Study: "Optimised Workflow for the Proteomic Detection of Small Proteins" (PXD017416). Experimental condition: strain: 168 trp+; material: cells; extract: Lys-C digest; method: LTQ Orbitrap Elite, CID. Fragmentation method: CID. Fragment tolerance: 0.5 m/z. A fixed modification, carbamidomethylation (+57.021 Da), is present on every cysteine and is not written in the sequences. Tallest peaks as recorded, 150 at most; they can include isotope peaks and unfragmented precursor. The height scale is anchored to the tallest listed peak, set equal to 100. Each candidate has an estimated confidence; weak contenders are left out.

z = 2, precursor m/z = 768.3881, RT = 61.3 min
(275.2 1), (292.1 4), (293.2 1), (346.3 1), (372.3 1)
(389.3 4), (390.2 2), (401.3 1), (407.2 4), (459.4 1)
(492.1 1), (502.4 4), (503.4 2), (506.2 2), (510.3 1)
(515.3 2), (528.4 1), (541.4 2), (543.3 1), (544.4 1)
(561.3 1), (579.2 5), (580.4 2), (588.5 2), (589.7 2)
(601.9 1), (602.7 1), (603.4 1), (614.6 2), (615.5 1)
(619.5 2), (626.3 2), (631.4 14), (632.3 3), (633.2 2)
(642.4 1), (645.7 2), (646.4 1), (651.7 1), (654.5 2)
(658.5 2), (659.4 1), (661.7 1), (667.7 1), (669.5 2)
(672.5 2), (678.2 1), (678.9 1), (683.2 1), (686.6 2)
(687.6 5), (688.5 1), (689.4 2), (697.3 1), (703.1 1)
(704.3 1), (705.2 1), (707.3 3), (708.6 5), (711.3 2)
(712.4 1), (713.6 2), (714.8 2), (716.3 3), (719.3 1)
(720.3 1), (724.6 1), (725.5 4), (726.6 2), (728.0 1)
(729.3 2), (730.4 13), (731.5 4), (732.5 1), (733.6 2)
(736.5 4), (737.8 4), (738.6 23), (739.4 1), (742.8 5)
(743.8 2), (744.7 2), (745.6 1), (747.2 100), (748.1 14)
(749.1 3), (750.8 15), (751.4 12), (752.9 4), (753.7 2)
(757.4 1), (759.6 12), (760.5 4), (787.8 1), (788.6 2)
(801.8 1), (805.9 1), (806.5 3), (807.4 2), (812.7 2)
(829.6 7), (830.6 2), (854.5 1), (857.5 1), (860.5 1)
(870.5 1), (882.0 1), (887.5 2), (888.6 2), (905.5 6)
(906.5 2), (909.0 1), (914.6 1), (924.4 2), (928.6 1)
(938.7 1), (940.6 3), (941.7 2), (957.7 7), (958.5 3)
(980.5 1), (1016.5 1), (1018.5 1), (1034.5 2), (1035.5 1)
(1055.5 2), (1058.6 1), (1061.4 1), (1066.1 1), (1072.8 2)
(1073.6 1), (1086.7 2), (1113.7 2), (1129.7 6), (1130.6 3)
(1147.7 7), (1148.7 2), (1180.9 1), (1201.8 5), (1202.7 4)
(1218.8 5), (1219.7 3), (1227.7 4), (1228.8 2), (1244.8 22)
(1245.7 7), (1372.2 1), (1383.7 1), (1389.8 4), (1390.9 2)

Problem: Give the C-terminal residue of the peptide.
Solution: K (lysine).

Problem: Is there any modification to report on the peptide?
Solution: Yes, it is modified: carbamylation on K12.

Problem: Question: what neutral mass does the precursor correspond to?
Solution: With 1.00728 as the proton mass, (m/z − 1.00728) × 2 = 1534.762 Da.

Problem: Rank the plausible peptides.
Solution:
1. YQDGDQVVEIAK[+43.0058]K, 90%

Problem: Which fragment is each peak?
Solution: y4 (502.4), y5 (631.4), y6 (730.4), y7 (829.6), y8 (957.7), y11 (1244.8), b2 (292.1), b3 (407.2), b5 (579.2), b6 (707.3), b7 (806.5), b8 (905.5), b10 (1147.7), b12 (1389.8), y8-NH3 (940.6), y11-NH3 (1227.7), prec-H2O++ (759.6), y4 M+1 (503.4), b5 M+1 (580.4), y5 M+1 (632.3), y6 M+1 (731.5), b7 M+1 (807.4), y7 M+1 (830.6), b8 M+1 (906.5), y8-NH3 M+1 (941.7), y8 M+1 (958.5), b10 M+1 (1148.7), y11-NH3 M+1 (1228.8), y11 M+1 (1245.7), b12 M+1 (1390.9)

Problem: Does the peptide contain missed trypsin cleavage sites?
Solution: None present.

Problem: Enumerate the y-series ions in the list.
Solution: y4, y5, y6, y7, y8 and y11.

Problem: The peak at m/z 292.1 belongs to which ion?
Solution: That peak, m/z 292.1, is b2: the first 2 residues (YQ), charge 1+.

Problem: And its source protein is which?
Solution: Uncharacterized protein YqjE (yqjE, P54542), residues 291 to 303.